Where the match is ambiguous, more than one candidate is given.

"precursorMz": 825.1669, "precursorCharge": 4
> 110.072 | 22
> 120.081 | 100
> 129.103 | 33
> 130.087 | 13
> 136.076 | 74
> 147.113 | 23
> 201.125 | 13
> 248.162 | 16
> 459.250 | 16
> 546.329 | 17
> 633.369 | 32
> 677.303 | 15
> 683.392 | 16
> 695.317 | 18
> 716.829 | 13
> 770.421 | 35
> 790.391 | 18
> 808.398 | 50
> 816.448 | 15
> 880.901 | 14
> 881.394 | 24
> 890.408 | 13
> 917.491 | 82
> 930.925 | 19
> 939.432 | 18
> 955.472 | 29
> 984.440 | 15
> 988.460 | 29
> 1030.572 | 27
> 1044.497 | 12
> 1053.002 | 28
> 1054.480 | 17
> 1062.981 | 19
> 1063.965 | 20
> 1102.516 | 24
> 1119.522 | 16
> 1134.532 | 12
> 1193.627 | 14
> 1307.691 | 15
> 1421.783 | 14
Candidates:
1) C[Pyro-carbamidomethyl]VFALREENKSDMNTVLNYIFSHAQVTK (prob. 35%)
2) none of these (prob. 65%)
Neutral mass: 3296.638 Da
Interpreted peaks:
m/z 110.072: imm(H)
m/z 120.081: imm(F)
m/z 129.103: y1-H2O
m/z 130.087: y1-NH3
m/z 136.076: imm(Y)
m/z 147.113: y1
m/z 201.125: int. TV
m/z 248.162: y2
m/z 459.250: y8++
m/z 546.329: y5
m/z 683.392: y6
m/z 716.829: b12++
m/z 770.421: y7
m/z 880.901: b15-H2O++
m/z 881.394: b15-NH3++
m/z 917.491: y8
m/z 930.925: b16-NH3++
m/z 939.432: b16++
m/z 988.460: b8
m/z 1030.572: y9
m/z 1044.497: b18-NH3++
m/z 1053.002: b18++
m/z 1102.516: b9
m/z 1134.532: b19++
m/z 1193.627: y10
m/z 1307.691: y11

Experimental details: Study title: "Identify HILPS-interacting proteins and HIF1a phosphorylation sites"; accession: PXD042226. The sample analysed here came from Homo sapiens. The protease used was trypsin. Acquisition: HCD on Q Exactive.